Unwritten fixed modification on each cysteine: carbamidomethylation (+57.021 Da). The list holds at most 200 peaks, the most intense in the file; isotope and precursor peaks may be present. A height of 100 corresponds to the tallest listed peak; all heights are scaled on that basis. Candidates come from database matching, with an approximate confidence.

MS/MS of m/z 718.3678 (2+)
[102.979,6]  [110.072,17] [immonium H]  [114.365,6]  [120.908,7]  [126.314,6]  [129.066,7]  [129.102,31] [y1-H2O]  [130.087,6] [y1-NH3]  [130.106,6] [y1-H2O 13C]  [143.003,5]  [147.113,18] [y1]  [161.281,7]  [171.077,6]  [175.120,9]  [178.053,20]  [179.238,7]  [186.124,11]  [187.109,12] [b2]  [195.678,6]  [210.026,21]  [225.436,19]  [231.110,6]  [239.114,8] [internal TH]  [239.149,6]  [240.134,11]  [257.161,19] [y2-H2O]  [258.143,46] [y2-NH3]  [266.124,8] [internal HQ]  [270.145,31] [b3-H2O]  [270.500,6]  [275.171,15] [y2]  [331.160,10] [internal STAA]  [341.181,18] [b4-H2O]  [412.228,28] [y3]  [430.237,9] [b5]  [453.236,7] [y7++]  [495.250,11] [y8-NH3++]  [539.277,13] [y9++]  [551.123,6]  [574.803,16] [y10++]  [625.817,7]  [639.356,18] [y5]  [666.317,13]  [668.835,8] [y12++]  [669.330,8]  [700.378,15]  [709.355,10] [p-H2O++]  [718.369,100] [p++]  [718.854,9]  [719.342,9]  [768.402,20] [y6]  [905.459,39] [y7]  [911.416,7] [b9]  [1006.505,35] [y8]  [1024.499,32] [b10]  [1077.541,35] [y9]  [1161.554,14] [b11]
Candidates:
- VSTAATHENIHQK (prob. 0.99)
Mods: none; Formula: C60H98N20O21; Calculated mass: 1434.7215 Da; Mass error: -0.3 ppm; Precursor neutral mass: 1434.721 Da; Residues whose order the peaks leave open: none

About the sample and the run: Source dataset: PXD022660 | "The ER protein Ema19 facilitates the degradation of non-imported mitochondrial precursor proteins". The study covers Chlamydomonas reinhardtii and Saccharomyces cerevisiae. Sample details: material: cell lysate; medium: full medium with 2% glucose; extract: GFP-Trap co-immunoprecipitation, on-bead tryptic digest. Proteolysis: trypsin. Measurements were performed with Q Exactive HF as the instrument. Processing: isotope clusters collapsed and converted to charge 1; other peaks left as measured.